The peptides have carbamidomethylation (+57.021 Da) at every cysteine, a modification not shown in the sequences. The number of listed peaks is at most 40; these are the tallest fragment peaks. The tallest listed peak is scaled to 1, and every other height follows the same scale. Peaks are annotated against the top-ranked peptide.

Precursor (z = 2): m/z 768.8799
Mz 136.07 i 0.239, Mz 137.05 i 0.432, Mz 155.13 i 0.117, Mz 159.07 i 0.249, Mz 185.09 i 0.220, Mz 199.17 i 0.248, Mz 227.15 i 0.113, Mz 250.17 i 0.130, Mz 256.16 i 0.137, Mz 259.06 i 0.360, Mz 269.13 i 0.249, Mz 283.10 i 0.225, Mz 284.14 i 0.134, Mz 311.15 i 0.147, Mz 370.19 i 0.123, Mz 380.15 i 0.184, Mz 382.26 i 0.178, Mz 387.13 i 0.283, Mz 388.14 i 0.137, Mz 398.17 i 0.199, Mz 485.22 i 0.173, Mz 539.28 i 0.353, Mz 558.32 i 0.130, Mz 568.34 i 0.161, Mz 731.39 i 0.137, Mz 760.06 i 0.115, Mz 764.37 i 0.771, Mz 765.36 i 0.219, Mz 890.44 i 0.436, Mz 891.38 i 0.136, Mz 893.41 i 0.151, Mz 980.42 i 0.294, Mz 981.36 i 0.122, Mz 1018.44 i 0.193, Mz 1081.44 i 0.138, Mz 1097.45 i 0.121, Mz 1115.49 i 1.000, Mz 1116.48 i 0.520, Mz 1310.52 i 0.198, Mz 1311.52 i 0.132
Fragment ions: 185.09 = y1+ +R(+10) | 256.16 = y2+ +A | 539.28 = y5+ +PGE | 764.37 = y7+ +PQ | 893.41 = y8+ +E | 980.42 = y9+ +S | 1081.44 = y10+ +T | 1310.52 = y12+ +DN | 227.15 = b2+ +IL | 199.17 = a2+ | 760.06 = precursor-H2O++ | 765.36 = y7+ isotope | 981.36 = y9+ isotope | 1311.52 = y12+ isotope
Match: ILDNTSEPQPGEAR(+10) - 99%
PTMs: a heavy SILAC label on R14; Precursor mass error: -0.2 ppm; Bond coverage: 8 of 13; Residues the ladder does not order: D3-N4, P8-Q9, P10-E12

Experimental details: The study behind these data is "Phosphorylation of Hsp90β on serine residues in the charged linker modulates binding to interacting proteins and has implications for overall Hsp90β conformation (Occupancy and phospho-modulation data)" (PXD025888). The sample analysed here came from Homo sapiens. The mass spectrometer used for acquisition was Orbitrap Fusion. The fragment scans are low resolution (about ±0.5 m/z).